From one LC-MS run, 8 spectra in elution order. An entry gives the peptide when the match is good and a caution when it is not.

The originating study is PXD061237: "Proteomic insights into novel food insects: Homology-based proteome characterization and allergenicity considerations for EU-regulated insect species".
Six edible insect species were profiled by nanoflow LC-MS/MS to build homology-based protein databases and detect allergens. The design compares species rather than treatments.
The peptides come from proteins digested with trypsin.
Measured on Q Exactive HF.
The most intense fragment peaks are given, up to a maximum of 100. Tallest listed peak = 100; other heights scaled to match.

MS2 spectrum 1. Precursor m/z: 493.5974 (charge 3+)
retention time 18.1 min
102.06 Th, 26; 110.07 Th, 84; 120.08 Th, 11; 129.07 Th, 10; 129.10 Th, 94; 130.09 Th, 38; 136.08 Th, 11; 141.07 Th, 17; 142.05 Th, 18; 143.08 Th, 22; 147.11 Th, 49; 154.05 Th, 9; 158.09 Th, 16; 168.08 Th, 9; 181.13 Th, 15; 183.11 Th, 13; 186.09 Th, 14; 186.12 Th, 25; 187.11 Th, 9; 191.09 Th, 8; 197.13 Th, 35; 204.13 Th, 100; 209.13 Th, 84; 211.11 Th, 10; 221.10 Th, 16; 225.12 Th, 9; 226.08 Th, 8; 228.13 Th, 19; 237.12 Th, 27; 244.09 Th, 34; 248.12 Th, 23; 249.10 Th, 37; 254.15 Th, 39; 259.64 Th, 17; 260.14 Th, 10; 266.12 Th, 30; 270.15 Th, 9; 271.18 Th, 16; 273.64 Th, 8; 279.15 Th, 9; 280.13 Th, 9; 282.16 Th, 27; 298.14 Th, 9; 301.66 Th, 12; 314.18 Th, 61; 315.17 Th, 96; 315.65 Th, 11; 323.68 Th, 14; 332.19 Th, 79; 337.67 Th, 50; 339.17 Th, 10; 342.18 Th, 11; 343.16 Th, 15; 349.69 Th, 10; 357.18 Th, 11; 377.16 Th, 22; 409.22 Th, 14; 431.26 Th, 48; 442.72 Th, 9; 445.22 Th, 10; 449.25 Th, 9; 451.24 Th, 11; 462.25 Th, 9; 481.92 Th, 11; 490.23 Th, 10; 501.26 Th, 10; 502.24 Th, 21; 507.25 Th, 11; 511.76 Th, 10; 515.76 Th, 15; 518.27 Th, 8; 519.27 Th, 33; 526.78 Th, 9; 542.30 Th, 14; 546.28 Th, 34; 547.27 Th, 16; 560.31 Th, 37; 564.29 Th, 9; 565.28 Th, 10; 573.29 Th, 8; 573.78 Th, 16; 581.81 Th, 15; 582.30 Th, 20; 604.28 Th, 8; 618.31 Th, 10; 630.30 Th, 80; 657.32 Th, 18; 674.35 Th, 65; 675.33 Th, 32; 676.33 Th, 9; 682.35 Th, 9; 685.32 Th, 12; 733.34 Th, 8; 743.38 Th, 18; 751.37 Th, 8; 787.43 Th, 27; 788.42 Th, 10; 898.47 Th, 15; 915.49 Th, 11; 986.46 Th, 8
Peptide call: [+57.0215]-QLQHQLNEVQGK (confidence 75%)
Peak identities: 147.11 = y1, 204.13 = y2, 332.19 = y3, 431.26 = y4, 560.31 = y5, 674.35 = y6, 787.43 = y7, 915.49 = y8, 526.78 = y9 2+, 186.09 = b1, 564.29 = b4, 129.10 = y1-H2O, 130.09 = y1-NH3, 186.12 = y2-H2O, 187.11 = y2-NH3, 314.18 = y3-H2O, 315.17 = y3-NH3, 542.30 = y5-H2O, 657.32 = y6-NH3, 898.47 = y8-NH3, 449.25 = y8-H2O 2+, 581.81 = y10-H2O 2+, 582.30 = y10-NH3 2+, 409.22 = b3-H2O, 546.28 = b4-H2O, 273.64 = b4-H2O 2+, 451.24 = b7-H2O 2+, 515.76 = b8-H2O 2+, 158.09 = a1, 271.18 = a2, 226.08 = int NE-H2O, 228.13 = int LN, 244.09 = int NE, 266.12 = int QH, 339.17 = int LNE-H2O, 343.16 = int NEV, 357.18 = int LNE, 102.06 = E immonium, 110.07 = H immonium

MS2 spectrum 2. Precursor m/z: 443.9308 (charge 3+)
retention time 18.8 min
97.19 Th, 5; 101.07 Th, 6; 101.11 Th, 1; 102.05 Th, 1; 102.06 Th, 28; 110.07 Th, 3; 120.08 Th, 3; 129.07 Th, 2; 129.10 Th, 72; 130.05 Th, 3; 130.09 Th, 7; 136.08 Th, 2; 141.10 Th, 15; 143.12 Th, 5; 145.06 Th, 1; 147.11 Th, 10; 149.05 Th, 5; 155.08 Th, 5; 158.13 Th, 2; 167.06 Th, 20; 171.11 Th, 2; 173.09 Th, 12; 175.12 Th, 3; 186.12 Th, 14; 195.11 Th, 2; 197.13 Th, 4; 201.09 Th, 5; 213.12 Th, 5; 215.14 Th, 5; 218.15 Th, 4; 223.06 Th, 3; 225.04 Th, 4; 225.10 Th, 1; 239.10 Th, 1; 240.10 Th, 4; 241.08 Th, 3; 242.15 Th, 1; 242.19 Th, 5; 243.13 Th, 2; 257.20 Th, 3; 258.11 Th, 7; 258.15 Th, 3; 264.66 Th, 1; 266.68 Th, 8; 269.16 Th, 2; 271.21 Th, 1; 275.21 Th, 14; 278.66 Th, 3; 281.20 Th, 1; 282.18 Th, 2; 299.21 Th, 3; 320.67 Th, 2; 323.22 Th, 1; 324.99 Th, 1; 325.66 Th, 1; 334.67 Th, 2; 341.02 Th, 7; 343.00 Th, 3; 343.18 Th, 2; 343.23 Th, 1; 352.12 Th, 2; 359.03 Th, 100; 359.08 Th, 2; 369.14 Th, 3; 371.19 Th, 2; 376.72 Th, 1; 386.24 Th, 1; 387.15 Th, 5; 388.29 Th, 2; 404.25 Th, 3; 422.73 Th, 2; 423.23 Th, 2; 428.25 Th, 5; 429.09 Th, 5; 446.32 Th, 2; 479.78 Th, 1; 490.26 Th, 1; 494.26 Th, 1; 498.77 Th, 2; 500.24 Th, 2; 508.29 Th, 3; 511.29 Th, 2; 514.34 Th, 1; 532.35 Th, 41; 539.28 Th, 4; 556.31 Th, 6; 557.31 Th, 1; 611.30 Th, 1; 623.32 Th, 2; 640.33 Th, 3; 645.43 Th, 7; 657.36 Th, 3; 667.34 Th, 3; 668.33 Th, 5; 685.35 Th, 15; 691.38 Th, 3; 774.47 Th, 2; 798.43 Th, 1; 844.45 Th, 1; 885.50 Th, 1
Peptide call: [+57.0215]-KLEQEISGLKK (confidence 75%)
Peak identities: 147.11 = y1, 275.21 = y2, 388.29 = y3, 532.35 = y5, 266.68 = y5 2+, 645.43 = y6, 323.22 = y6 2+, 774.47 = y7, 186.12 = b1, 299.21 = b2, 428.25 = b3, 556.31 = b4, 278.66 = b4 2+, 685.35 = b5, 343.18 = b5 2+, 798.43 = b6, 129.10 = y1-H2O, 130.09 = y1-NH3, 257.20 = y2-H2O, 514.34 = y5-H2O, 281.20 = b2-H2O, 282.18 = b2-NH3, 141.10 = b2-H2O 2+, 539.28 = b4-NH3, 667.34 = b5-H2O, 668.33 = b5-NH3, 334.67 = b5-NH3 2+, 158.13 = a1, 271.21 = a2, 657.36 = a5, 258.15 = int ISG, 369.14 = int EQE-H2O, 371.19 = int LEQ, 386.24 = int SGLK, 387.15 = int EQE, 500.24 = int LEQE, 101.07 = Q immonium, 101.11 = K immonium, 102.06 = E immonium

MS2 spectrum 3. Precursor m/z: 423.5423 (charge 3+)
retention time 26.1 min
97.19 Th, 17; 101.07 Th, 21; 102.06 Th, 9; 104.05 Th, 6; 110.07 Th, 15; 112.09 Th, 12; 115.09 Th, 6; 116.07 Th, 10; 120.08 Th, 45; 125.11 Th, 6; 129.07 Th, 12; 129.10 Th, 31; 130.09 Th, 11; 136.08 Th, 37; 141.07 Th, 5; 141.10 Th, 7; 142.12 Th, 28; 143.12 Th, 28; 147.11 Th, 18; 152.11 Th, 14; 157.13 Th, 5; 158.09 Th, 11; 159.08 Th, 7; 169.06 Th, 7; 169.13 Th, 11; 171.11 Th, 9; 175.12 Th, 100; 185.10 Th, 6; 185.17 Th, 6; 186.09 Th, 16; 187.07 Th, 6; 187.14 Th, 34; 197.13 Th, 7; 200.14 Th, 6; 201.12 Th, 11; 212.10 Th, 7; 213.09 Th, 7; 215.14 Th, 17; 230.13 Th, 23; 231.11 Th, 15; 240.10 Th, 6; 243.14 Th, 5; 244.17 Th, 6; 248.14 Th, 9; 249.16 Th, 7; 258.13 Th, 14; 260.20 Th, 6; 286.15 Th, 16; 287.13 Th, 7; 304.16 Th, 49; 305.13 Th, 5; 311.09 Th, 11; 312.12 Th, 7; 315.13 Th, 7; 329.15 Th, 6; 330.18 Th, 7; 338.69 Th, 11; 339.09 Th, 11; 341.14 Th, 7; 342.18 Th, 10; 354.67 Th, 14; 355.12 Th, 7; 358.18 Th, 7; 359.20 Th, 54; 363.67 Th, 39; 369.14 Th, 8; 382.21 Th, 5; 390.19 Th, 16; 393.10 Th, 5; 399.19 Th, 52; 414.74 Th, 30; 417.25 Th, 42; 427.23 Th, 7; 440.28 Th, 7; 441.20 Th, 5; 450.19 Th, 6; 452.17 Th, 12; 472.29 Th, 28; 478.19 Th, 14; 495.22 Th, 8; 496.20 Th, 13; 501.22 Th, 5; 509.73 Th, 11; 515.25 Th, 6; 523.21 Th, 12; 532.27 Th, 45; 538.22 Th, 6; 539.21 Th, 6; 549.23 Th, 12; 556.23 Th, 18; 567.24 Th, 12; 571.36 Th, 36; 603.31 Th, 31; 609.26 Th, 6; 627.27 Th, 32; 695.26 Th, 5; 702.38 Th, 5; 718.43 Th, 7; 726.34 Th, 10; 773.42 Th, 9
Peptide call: LTQEAVADLER and an aluminium ion in place of three protons (+23.958 Da), position not fixed by the fragments (confidence 90%)
Peak identities: 175.12 = y1, 304.16 = y2, 417.25 = y3, 532.27 = y4, 603.31 = y5, 702.38 = y6, 773.42 = y7, 215.14 = b2, 496.20 = b4, 567.24 = b5, 158.09 = y1-NH3, 286.15 = y2-H2O, 287.13 = y2-NH3, 515.25 = y4-NH3, 258.13 = y4-NH3 2+, 197.13 = b2-H2O, 478.19 = b4-H2O, 549.23 = b5-H2O, 187.14 = a2, 452.17 = int QE[+23.9581]AV, 101.07 = Q immonium, 102.06 = E immonium, 112.09 = R-NH3 immonium

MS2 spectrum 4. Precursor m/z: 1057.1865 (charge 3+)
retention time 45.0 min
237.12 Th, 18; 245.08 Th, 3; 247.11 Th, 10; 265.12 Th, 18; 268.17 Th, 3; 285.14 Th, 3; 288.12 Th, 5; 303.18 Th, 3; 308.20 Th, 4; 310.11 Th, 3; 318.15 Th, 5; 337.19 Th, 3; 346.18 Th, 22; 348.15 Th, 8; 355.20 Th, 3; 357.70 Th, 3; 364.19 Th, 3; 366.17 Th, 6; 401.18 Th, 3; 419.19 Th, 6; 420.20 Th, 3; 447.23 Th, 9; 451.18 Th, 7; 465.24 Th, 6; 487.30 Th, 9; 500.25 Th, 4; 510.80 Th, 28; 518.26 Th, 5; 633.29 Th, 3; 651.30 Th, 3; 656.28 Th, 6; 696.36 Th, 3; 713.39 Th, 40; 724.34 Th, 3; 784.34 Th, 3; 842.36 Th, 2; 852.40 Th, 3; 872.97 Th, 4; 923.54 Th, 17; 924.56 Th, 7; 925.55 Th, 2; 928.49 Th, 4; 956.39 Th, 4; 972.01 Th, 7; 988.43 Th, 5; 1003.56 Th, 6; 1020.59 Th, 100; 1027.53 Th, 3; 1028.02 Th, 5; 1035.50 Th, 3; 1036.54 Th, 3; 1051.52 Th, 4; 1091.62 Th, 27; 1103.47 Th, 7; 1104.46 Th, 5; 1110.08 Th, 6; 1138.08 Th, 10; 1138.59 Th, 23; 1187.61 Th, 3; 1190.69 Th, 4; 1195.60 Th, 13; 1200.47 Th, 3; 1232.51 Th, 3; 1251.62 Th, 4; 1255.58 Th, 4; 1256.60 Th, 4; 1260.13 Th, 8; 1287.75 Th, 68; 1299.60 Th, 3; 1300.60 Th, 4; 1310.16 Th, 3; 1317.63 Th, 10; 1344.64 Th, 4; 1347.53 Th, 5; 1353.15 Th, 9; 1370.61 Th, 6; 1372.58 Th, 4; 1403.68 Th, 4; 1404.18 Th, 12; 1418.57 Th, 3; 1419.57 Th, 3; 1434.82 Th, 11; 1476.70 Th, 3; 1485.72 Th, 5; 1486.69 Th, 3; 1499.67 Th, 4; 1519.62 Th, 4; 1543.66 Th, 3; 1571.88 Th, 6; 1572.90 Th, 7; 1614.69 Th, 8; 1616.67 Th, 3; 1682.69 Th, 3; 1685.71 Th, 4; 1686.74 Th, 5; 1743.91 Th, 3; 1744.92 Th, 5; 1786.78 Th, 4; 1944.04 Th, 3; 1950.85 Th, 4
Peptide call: VTYTADENGFQ[+0.9840]AQGDHFPVAPPIPEAIQR (confidence 50%) or VTYTADEN[+0.9840]GFQAQGDHFPVAPPIPEAIQR (confidence 45%)
The peaks do not settle the modification site.
Peak identities (first sequence): 303.18 = y2, 487.30 = y4, 713.39 = y6, 923.54 = y8, 1020.59 = y9, 510.80 = y9 2+, 1091.62 = y10, 1190.69 = y11, 1287.75 = y12, 1434.82 = y13, 1571.88 = y14, 1743.91 = y16, 972.01 = y18 2+, 1036.54 = y19 2+, 1110.08 = y20 2+, 1138.59 = y21 2+, 1195.60 = y22 2+, 1260.13 = y23 2+, 1317.63 = y24 2+, 1353.15 = y25 2+, 1403.68 = y26 2+, 364.19 = b3, 465.24 = b4, 651.30 = b6, 696.36 = y6-NH3, 1003.56 = y9-NH3, 1027.53 = y19-H2O 2+, 1028.02 = y19-NH3 2+, 1251.62 = y23-NH3 2+, 1344.64 = y25-NH3 2+, 1476.70 = y27-NH3 2+, 346.18 = b3-H2O, 447.23 = b4-H2O, 518.26 = b5-H2O, 633.29 = b6-H2O, 237.12 = int TY-CO, 245.08 = int DE, 247.11 = int TY-H2O, 265.12 = int TY, 268.17 = int PVA, 285.14 = int HF, 288.12 = int TAD, 308.20 = int PPI, 310.11 = int GDH, 348.15 = int FQ[+0.9840]A, 366.17 = int TYT, 451.18 = int YTAD, 1404.18 = y26 2+ M+1, 1744.92 = y16 M+1

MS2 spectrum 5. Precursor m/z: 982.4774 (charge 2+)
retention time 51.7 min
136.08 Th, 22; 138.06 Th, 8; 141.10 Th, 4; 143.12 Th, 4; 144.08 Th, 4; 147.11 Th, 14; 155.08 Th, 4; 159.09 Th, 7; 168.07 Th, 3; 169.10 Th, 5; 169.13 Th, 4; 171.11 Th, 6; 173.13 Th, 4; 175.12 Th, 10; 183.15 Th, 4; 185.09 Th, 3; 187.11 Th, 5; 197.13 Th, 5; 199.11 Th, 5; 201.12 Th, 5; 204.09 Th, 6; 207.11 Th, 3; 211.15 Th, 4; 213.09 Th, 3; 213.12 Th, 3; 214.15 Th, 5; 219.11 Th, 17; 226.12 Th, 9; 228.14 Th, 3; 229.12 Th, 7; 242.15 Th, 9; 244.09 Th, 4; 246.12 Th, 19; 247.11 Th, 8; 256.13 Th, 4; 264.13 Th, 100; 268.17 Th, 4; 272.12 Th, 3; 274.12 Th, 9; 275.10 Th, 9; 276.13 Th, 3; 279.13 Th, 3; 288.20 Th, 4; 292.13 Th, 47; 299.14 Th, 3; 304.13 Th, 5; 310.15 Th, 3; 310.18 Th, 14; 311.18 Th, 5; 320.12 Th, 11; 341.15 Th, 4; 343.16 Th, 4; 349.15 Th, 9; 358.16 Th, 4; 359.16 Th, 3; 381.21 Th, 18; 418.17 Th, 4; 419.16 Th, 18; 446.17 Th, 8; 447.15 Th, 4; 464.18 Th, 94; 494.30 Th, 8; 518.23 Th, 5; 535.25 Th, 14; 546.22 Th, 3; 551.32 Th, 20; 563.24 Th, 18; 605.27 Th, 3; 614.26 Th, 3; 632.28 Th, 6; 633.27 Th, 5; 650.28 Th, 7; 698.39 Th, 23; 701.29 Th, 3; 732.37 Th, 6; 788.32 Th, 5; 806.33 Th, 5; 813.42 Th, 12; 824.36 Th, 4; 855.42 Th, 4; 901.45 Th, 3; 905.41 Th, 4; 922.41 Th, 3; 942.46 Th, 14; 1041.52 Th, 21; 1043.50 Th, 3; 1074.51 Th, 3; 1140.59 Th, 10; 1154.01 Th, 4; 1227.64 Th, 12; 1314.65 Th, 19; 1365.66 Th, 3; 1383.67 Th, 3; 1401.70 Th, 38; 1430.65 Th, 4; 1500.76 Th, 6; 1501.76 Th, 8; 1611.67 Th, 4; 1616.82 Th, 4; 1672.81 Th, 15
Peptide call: [+57.0215]-SFGDVSSSVVEDFGLAYK (confidence 50%)
Peak identities: 147.11 = y1, 310.18 = y2, 381.21 = y3, 494.30 = y4, 551.32 = y5, 698.39 = y6, 813.42 = y7, 942.46 = y8, 1041.52 = y9, 1140.59 = y10, 1227.64 = y11, 1314.65 = y12, 1401.70 = y13, 1500.76 = y14, 1672.81 = y16, 292.13 = b2, 349.15 = b3, 464.18 = b4, 563.24 = b5, 650.28 = b6, 1383.67 = y13-H2O, 901.45 = y17-H2O 2+, 274.12 = b2-H2O, 446.17 = b4-H2O, 806.33 = b8-H2O, 905.41 = b9-H2O, 264.13 = a2, 535.25 = a5, 143.12 = int GL-CO, 169.10 = int VS-H2O, 171.11 = int GL, 187.11 = int VS, 201.12 = int VE-CO, 229.12 = int VE, 242.15 = int GLA, 272.12 = int GDV, 320.12 = int FGD, 359.16 = int GDVS, 136.08 = Y immonium, 1501.76 = y14 M+1

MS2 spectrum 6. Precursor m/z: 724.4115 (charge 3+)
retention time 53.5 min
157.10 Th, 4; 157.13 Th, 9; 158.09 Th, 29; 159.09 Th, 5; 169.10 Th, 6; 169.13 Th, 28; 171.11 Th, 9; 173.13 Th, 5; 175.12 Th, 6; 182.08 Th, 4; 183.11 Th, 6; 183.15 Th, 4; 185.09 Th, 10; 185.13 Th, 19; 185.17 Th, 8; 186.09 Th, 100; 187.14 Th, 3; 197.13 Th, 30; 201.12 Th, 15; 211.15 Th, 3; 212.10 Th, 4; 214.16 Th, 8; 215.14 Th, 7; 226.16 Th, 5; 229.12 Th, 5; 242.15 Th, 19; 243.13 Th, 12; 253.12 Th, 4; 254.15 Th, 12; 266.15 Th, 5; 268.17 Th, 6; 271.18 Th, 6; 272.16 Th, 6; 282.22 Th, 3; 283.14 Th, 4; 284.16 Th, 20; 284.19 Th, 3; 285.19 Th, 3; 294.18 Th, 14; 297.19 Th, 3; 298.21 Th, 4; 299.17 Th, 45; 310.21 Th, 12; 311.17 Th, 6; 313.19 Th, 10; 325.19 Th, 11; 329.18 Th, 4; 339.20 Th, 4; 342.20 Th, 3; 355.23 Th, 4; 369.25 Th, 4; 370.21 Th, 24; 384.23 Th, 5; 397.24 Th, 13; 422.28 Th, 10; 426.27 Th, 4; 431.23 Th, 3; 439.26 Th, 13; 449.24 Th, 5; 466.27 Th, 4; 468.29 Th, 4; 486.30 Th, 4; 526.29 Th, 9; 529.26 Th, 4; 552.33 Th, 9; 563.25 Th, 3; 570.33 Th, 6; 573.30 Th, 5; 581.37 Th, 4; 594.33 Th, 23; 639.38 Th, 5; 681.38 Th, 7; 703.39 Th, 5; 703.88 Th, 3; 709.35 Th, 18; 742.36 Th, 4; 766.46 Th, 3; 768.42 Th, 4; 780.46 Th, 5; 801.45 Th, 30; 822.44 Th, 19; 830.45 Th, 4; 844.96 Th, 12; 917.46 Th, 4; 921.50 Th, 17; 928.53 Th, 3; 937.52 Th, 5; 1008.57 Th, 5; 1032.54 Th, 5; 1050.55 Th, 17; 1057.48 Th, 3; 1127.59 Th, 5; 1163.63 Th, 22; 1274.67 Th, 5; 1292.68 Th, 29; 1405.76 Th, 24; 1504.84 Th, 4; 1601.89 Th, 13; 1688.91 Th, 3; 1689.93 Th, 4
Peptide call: [+57.0215]-AGLALSPVIELEVLDGDKFK (confidence 75%)
Peak identities: 294.18 = y2, 422.28 = y3, 594.33 = y5, 709.35 = y6, 822.44 = y7, 921.50 = y8, 1050.55 = y9, 1163.63 = y10, 1292.68 = y11, 1405.76 = y12, 703.39 = y12 2+, 1504.84 = y13, 1601.89 = y14, 801.45 = y14 2+, 1688.91 = y15, 844.96 = y15 2+, 186.09 = b2, 299.17 = b3, 370.21 = b4, 570.33 = b6, 1008.57 = b10, 1032.54 = y9-H2O, 1274.67 = y11-H2O, 158.09 = a2, 271.18 = a3, 157.10 = int SP-CO, 157.13 = int LA-CO, 169.13 = int PV-CO, 171.11 = int GL, 173.13 = int LS-CO, 183.11 = int LS-H2O, 185.09 = int SP, 185.13 = int LA, 197.13 = int PV, 201.12 = int LS, 215.14 = int IE-CO, 229.12 = int EV, 242.15 = int GLA, 243.13 = int IE, 254.15 = int ALS-H2O, 266.15 = int SPV-H2O, 272.16 = int ALS, 284.16 = int SPV, 298.21 = int LAL, 310.21 = int PVI, 342.20 = int VIE, 355.23 = int GLAL, 397.24 = int LSPV, 439.26 = int PVIE, 681.38 = int PVIELE

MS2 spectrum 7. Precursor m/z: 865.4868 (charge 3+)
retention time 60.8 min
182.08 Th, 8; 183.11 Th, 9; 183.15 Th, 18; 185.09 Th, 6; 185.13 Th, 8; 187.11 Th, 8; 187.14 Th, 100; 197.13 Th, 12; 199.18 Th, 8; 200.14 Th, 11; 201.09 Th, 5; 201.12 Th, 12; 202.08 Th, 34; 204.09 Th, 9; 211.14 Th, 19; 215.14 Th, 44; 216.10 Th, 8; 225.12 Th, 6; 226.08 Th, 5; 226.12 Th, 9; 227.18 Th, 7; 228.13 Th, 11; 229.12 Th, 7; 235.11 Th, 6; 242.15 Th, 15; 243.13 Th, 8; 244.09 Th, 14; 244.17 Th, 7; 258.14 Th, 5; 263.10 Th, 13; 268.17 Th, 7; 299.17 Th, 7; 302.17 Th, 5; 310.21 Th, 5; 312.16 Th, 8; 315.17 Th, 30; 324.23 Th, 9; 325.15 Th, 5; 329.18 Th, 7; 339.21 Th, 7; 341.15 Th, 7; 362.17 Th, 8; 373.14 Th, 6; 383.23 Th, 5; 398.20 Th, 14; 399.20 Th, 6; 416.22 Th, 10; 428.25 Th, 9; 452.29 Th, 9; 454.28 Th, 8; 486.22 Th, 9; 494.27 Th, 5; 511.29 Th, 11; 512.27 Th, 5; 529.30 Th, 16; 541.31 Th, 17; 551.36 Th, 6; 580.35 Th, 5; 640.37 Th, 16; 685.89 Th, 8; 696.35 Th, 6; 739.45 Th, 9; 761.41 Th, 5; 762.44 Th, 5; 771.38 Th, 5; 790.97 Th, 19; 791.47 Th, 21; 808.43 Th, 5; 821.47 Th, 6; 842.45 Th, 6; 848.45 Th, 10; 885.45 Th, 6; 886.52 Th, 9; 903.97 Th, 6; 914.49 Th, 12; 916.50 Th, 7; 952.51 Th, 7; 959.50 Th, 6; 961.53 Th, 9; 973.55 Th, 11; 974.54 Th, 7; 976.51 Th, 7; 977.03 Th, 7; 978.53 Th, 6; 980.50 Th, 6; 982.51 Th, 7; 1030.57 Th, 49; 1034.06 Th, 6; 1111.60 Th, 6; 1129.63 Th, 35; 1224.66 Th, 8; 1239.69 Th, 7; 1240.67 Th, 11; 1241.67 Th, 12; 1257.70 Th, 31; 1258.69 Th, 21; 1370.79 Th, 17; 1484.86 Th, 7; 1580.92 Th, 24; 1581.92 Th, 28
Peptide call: TISNLLENEPIIQVGSFVVSH[+57.0215]LK (confidence 70%)
Peak identities: 454.28 = y3, 541.31 = y4, 640.37 = y5, 739.45 = y6, 886.52 = y7, 973.55 = y8, 1030.57 = y9, 1129.63 = y10, 1257.70 = y11, 1370.79 = y12, 685.89 = y12 2+, 1580.92 = y14, 790.97 = y14 2+, 977.03 = y17 2+, 215.14 = b2, 302.17 = b3, 416.22 = b4, 529.30 = b5, 1224.66 = b11, 1239.69 = y11-H2O, 1240.67 = y11-NH3, 197.13 = b2-H2O, 398.20 = b4-H2O, 511.29 = b5-H2O, 512.27 = b5-NH3, 187.14 = a2, 183.11 = int IS-H2O, 183.15 = int PI-CO, 187.11 = int VS, 199.18 = int LL-CO, 200.14 = int NL-CO, 201.12 = int IS, 202.08 = int SN, 211.14 = int PI, 216.10 = int EN-CO, 226.08 = int EN-H2O, 227.18 = int LL, 228.13 = int NL, 235.11 = int SF, 242.15 = int IQ, 243.13 = int LE, 244.09 = int EN, 315.17 = int ISN, 324.23 = int PII, 341.15 = int NEP, 373.14 = int ENE, 428.25 = int ISNL, 452.29 = int PIIQ, 486.22 = int LENE, 551.36 = int PIIQV, 791.47 = y14 2+ M+1, 1241.67 = y11-NH3 M+1, 1581.92 = y14 M+1

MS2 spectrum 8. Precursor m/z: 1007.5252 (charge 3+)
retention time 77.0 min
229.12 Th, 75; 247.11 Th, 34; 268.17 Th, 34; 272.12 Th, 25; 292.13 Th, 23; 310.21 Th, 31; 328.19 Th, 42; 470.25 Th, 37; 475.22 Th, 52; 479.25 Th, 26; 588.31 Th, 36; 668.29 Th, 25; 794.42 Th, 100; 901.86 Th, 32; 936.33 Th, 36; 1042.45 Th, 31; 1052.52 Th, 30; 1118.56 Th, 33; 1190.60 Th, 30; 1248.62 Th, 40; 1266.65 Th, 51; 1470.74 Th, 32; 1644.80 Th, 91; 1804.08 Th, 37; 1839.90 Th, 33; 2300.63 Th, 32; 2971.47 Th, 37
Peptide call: DLVM[+15.9949]LLFETALLSSGFTLEEPQVHASR picked at isotope +1 (confidence 90%)
Peak identities: 470.25 = y4, 794.42 = y7, 1052.52 = y9, 1266.65 = y11, 1470.74 = y13, 1644.80 = y15, 229.12 = b2, 328.19 = b3, 475.22 = b4, 588.31 = b5, 1248.62 = y11-H2O, 247.11 = int VM[+15.9949], 292.13 = int SGF